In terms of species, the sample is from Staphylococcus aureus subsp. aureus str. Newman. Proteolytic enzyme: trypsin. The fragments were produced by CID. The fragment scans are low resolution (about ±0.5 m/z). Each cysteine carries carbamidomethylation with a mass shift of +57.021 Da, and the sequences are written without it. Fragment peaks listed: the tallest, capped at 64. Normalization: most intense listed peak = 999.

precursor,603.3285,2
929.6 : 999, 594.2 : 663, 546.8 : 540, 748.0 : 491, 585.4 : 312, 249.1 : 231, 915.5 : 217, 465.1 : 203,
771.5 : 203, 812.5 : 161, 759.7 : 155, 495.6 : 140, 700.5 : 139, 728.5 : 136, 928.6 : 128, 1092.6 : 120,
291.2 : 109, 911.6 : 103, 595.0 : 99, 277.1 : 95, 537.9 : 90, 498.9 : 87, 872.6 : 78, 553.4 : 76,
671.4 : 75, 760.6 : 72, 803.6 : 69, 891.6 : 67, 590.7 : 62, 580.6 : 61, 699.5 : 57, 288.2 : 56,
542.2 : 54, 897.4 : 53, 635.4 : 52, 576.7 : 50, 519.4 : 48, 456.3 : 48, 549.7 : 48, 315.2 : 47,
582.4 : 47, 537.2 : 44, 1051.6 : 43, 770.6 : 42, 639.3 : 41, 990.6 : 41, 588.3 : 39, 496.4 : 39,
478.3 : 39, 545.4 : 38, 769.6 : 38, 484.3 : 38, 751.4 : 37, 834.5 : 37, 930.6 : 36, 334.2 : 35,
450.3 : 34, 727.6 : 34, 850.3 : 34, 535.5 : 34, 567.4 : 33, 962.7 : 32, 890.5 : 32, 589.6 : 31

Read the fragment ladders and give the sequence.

Precursor record: m/z 603.3285 | charge 2+ | neutral mass 1204.642 Da.

y series from the C-terminal end, starting value H2O + H+ (19.018):
y 291.2: +272.2 = an open gap
y 553.4: +262.2 = perhaps D + F, or D + M(+15.99), or M + M, or V + Y (order unknown)
y 700.5: +147.1 = F
y 771.5: +71.0 = A
y 872.6: +101.1 = T
y 929.6: +57.0 = G
y 1092.6: +163.0 = Y
From the end of the y ladder to the whole peptide (MH+): 113.0 = L/I

b series, reading in from the N-terminus, initial value a proton (1.007):
b2 277.1: +276.1 = perhaps E + F, or E + M(+15.99), or L/I + Y (order unknown)
b3 334.2: +57.1 = G
b 915.5: +581.3 = an open gap
b 1051.6: +136.1 = an open gap
From the last b ion to the whole peptide (MH+ - H2O): 136.0 = an open gap

That gives LYGTAF<gap 262.2><gap 136.1><gap 136.0>; these steps do not settle the rest. Leu and Ile weigh the same, so both are written L.

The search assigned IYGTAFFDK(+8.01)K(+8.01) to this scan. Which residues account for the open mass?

FD weighs 262.095, for the gap of 262.2.
K(+8.01) weighs 136.109, for the gap of 136.1.
K(+8.01) weighs 136.109, for the gap of 136.0.
Calculated mass 1204.646 Da; observed 1204.642 Da.

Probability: 0.99
Peak assignments: 249.1 -> a2, 277.1 -> b2, 291.2 -> y2, 334.2 -> b3, 537.9 -> y9-H2O²⁺, 546.8 -> y9²⁺, 553.4 -> y4, 594.2 -> precursor-H2O²⁺, 635.4 -> b6-H2O, 700.5 -> y5, 771.5 -> y6, 872.6 -> y7, 897.4 -> b8-H2O, 911.6 -> y8-H2O, 915.5 -> b8, 929.6 -> y8, 930.6 -> y8 M+1, 1051.6 -> b9, 1092.6 -> y9